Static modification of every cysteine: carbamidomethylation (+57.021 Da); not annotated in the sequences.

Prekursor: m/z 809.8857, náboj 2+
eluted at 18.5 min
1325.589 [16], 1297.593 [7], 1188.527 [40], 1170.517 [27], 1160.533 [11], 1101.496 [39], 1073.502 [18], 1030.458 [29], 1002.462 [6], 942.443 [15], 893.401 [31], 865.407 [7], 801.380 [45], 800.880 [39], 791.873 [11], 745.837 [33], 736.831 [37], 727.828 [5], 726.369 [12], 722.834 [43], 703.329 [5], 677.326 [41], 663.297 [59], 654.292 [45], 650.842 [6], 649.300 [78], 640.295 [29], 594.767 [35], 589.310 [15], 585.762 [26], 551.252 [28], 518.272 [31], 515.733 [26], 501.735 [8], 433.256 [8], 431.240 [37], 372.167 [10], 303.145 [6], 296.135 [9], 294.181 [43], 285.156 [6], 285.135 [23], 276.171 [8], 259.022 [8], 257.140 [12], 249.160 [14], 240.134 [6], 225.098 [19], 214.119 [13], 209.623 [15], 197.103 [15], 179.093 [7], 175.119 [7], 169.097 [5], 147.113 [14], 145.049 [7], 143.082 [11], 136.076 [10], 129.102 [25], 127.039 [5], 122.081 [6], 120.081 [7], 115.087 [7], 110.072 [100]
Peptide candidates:
  YIREDSEHASHFK, probability 99%
Modifications: none
Formula: C71H103N21O23
Precursor error: +2.0 ppm
Share of listed intensity explained: 76%
Bond coverage: 8 of 12
Measured neutral mass: 1617.757 Da
Fragment annotation:
m/z 110.072: imm H
m/z 120.081: imm F
m/z 129.102: y1-H2O
m/z 136.076: imm Y
m/z 147.113: y1
m/z 197.103: internal SH-CO
m/z 225.098: internal SH
m/z 249.160: a2
m/z 257.140: internal HF-CO
m/z 276.171: y2-H2O
m/z 285.135: internal HF
m/z 294.181: y2
m/z 296.135: internal HAS
m/z 372.167: internal SHF
m/z 431.240: y3
m/z 433.256: b3
m/z 515.733: b8++
m/z 518.272: y4
m/z 551.252: b9++
m/z 585.762: b10-H2O++
m/z 589.310: y5
m/z 594.767: b10++
m/z 654.292: b11-H2O++
m/z 663.297: b11++
m/z 677.326: b5
m/z 726.369: y6
m/z 727.828: b12-H2O++
m/z 736.831: b12++
m/z 800.880: precursor-H2O++
m/z 801.380: precursor-H2O++ isotope
m/z 865.407: a7
m/z 893.401: b7
m/z 942.443: y8
m/z 1002.462: a8
m/z 1030.458: b8
m/z 1073.502: a9
m/z 1101.496: b9
m/z 1160.533: a10
m/z 1170.517: b10-H2O
m/z 1188.527: b10
m/z 1297.593: a11
m/z 1325.589: b11

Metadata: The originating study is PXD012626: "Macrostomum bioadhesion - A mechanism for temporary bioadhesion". The biological source of the sample is Macrostomum lignano. Sample conditions: strain: DV1. The protease here was trypsin. The spectra come from Q Exactive, and fragmentation was by HCD.